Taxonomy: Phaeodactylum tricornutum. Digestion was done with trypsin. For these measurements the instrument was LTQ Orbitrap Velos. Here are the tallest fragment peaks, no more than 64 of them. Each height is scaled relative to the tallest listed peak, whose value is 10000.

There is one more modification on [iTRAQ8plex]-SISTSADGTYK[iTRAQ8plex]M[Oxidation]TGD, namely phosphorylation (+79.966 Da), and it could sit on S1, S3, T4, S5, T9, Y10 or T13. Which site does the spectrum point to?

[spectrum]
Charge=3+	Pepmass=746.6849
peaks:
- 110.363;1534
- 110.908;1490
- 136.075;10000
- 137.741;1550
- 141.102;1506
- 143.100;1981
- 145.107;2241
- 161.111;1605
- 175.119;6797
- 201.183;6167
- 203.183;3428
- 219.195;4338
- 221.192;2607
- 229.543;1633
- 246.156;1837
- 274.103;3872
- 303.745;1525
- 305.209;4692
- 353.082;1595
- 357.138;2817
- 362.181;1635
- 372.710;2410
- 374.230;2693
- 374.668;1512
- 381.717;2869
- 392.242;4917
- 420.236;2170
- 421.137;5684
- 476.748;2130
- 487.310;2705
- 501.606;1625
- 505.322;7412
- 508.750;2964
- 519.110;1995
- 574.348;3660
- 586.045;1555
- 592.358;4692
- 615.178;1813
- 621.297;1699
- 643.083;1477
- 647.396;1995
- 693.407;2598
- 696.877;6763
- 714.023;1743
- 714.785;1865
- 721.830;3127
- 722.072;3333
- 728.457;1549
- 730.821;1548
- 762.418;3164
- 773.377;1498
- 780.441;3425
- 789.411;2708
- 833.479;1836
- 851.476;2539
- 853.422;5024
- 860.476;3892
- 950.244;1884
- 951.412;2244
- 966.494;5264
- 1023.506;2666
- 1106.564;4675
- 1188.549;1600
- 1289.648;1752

Placement on T13 fits y(4) at 519.110, b(11)^2 at 860.476 and y(5) at 951.412; placement on Y10 does not. T13, not T9, is consistent with y(4) at 519.110, b(11)^2 at 860.476 and y(5) at 951.412. Modification at T13 explains b(5) at 780.441, b(11)^2 at 860.476 and b(7) at 966.494; modification at S5 does not. The modification sits at T13, so the peptide is [iTRAQ8plex]-SISTSADGTYK[iTRAQ8plex]M[Oxidation]T[Phospho]GD.

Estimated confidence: 0.99
Annotated peaks: y(4) (519.11), y(5) (951.41), b(1) (392.24), b(2) (505.32), b(3) (592.36), b(4) (693.41), b(5) (780.44), b(6) (851.48), b(7) (966.49), b(8) (1023.51), b(11)^2 (860.48), y(3)-H3PO4 (274.10), y(4)-H3PO4 (421.14), y(6)-H3PO4^2 (508.75), b(2)-H2O (487.31), b(3)-H2O (574.35), b(5)-H2O (762.42), b(6)-H2O (833.48), b(9)-H2O (1106.56), parent-H3PO4^3 (714.02), imm Y (136.08), tag ion (305.21)